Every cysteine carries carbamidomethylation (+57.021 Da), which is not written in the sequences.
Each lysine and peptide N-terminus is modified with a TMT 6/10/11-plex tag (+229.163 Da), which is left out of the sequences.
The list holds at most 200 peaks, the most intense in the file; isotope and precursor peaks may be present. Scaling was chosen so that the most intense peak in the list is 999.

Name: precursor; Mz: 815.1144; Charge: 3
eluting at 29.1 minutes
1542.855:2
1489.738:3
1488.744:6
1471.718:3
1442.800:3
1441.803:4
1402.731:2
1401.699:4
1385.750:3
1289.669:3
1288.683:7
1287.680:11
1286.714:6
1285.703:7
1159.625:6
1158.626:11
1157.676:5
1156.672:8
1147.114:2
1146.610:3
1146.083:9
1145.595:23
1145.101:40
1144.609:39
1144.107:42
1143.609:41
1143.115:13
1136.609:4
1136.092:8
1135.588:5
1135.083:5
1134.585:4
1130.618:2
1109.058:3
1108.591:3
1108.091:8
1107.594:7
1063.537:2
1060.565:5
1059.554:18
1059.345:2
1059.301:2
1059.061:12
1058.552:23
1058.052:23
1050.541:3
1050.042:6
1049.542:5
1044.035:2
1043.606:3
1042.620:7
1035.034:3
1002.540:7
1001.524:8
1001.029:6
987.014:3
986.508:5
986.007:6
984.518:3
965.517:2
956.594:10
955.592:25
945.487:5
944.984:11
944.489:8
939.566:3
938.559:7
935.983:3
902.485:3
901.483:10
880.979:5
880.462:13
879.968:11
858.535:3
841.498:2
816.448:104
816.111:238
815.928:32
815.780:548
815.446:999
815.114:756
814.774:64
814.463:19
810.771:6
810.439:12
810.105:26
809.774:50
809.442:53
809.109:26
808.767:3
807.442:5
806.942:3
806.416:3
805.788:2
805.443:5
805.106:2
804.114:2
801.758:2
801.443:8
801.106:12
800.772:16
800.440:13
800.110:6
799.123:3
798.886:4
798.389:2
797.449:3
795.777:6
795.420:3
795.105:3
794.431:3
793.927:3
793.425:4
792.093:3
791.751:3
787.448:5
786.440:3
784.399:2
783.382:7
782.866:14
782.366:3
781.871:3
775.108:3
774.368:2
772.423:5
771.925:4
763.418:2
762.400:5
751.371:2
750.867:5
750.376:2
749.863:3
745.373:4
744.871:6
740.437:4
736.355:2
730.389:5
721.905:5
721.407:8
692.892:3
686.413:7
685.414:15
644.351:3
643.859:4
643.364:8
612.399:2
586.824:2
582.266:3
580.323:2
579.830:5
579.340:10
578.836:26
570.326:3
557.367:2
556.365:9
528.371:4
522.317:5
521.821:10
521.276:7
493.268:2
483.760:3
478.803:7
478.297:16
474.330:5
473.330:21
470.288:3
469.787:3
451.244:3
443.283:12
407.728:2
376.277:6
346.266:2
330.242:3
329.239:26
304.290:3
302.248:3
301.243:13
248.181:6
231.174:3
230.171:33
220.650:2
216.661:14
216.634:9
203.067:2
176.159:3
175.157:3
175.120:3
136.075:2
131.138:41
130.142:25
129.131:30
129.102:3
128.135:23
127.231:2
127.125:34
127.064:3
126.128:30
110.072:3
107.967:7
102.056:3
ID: VNLEESTGVENSPTGARPK (0.99)
Modified residues: only the fixed ones
Formula: C98[13C]8H177N27[15N]2O36
Calculated monoisotopic mass: 2442.3120 Da
Protein match: Sec1 family domain-containing protein 1 (Scfd1, Q62991)
Residues: 287-305
Measured neutral mass: 2442.321 Da
Order taken from the database: E5-S6, T14-R17
Ion assignments: 102.06 [E immonium], 126.13 [reporter], 127.13 [reporter], 128.14 [reporter], 129.13 [reporter], 130.14 [reporter], 131.14 [reporter], 230.17 [whole tag], 231.17 [whole tag+i], 301.24 [a1], 302.25 [a1+i], 329.24 [b1], 330.24 [b1+i], 376.28 [y1], 443.28 [b2], 469.79 [y7-NH3^2], 470.29 [y7-NH3^2+i], 473.33 [y2], 474.33 [y2+i], 478.30 [y7^2], 478.80 [y7^2+i], 521.82 [y8^2], 528.37 [a3], 556.37 [b3], 557.37 [b3+i], 570.33 [y9-NH3^2], 578.84 [y9^2], 579.34 [y9^2+i], 580.32 [int(PTGARP)], 612.40 [y3-NH3], 643.36 [y10^2], 685.41 [b4], 686.41 [b4+i], 692.89 [y11^2], 721.41 [y12^2], 721.91 [y12^2+i], 763.42 [y13-NH3^2], 771.93 [y13^2], 772.42 [y13^2+i], 806.94 [y14-NH3^2], 807.44 [y14-NH3^2+i], 809.11 [parent-H2O^3], 809.44 [parent-NH3^3], 809.77 [parent-NH3^3+i], 810.11 [parent-NH3^3+2i], 810.44 [parent-NH3^3+3i], 815.11 [parent^3], 815.45 [parent^3+i], 815.78 [parent^3+2i], 816.11 [parent^3+3i], 841.50 [y6-NH3], 858.54 [y6], 879.97 [y15^2], 880.46 [y15^2+i], 901.48 [b6], 902.49 [b6+i], 935.98 [y16-NH3^2], 938.56 [y7-NH3], 939.57 [y7-NH3+i], 944.49 [y16^2], 944.98 [y16^2+i], 945.49 [y16^2+2i], 955.59 [y7], 956.59 [y7+i], 984.52 [b7-H2O], 986.01 [b17^2], 986.51 [b17^2+i], 987.01 [b17^2+2i], 1001.03 [y17^2], 1001.52 [y17^2+i], 1002.54 [b7], 1042.62 [y8], 1049.54 [y18-NH3^2], 1050.04 [y18-NH3^2+i], 1050.54 [y18-NH3^2+2i], 1058.05 [y18^2], 1058.55 [y18^2+i], 1059.06 [y18^2+2i], 1059.55 [y18^2+3i], 1156.67 [y9], 1157.68 [y9+i], 1158.63 [b9], 1159.63 [b9+i], 1285.70 [y10], 1286.71 [y10+i], 1287.68 [b10], 1288.68 [b10+i], 1401.70 [b11], 1441.80 [y12], 1442.80 [y12+i], 1471.72 [b12-NH3], 1488.74 [b12], 1489.74 [b12+i], 1542.86 [y13]

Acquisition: The biological source of the sample is Rattus norvegicus. The peptides result from digestion with trypsin. Instrument: Q Exactive HF (fragmentation by HCD).